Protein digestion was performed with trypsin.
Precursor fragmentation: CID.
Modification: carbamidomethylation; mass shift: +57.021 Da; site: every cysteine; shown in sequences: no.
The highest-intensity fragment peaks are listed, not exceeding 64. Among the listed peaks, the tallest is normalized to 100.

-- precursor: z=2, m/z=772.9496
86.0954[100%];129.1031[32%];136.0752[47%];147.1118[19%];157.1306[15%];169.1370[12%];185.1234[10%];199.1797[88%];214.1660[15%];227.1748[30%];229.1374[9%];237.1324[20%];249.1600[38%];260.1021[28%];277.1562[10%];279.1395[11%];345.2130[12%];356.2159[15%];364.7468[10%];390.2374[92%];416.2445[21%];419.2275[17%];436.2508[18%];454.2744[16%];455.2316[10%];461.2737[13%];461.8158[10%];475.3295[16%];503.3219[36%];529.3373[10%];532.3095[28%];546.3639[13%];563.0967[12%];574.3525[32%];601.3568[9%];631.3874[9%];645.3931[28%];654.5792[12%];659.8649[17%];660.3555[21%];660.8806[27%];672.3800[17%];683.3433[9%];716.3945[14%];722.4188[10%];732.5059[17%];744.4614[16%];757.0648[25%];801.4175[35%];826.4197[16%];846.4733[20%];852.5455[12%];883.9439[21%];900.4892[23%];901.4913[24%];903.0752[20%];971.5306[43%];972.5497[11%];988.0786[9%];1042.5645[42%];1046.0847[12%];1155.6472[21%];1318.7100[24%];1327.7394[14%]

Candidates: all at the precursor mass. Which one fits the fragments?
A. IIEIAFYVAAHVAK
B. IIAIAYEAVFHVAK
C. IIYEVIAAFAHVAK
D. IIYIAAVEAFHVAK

D, which is IIYIAAVEAFHVAK. Matches (b and y ions) = 8 for A, 10 for B, 10 for C and 18 for D.

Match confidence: highly likely
Annotated peaks: 86.0954 -> L/I immonium; 390.2374 -> b3; 199.1797 -> a2; 136.0752 -> Y immonium; 971.5306 -> y9; 1042.5645 -> y10; 249.1600 -> internal IY-28; 503.3219 -> b4; 801.4175 -> y7; 129.1031 -> y1-18; 574.3525 -> b5; 227.1748 -> b2; 645.3931 -> b6; 901.4913 -> y8 M+1; 1318.7100 -> y12; 900.4892 -> y8; 1155.6472 -> y11; 237.1324 -> internal HV; 147.1118 -> y1; 672.3800 -> y6; 419.2275 -> internal YIAA; 659.8649 -> y12(2+); 454.2744 -> y4; 744.4614 -> b7; 475.3295 -> a4; 1327.7394 -> b12; 716.3945 -> y13(2+); 546.3639 -> a5; 461.2737 -> internal IYIA; 277.1562 -> internal IY